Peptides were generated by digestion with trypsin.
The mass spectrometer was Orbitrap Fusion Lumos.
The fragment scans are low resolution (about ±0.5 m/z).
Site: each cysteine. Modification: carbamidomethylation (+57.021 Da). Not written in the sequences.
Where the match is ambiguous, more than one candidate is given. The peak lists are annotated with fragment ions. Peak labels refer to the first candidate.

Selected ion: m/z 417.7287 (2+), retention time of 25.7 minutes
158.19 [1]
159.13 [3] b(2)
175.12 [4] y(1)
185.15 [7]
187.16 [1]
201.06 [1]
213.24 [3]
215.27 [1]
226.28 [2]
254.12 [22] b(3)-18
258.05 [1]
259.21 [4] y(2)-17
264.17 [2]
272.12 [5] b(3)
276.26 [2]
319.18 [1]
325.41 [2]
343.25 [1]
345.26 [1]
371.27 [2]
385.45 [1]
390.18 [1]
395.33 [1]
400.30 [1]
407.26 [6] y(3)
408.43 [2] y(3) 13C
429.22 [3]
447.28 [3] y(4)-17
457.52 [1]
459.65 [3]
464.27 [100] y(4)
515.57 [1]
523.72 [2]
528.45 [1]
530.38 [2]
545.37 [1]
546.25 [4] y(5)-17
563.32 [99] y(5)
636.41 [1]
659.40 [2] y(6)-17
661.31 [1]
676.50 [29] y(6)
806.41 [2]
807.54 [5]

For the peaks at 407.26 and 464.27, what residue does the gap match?
The observed gap, 57.01, agrees with the residue mass of glycine (G), 57.02.

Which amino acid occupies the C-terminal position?
Arginine (R).

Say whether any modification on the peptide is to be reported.
Nope.

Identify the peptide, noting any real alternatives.
GTIVGMTR
Probability: 85%
Other candidates: GTLVGMTR (confidence 15%)
Leucine and isoleucine cannot be told apart here.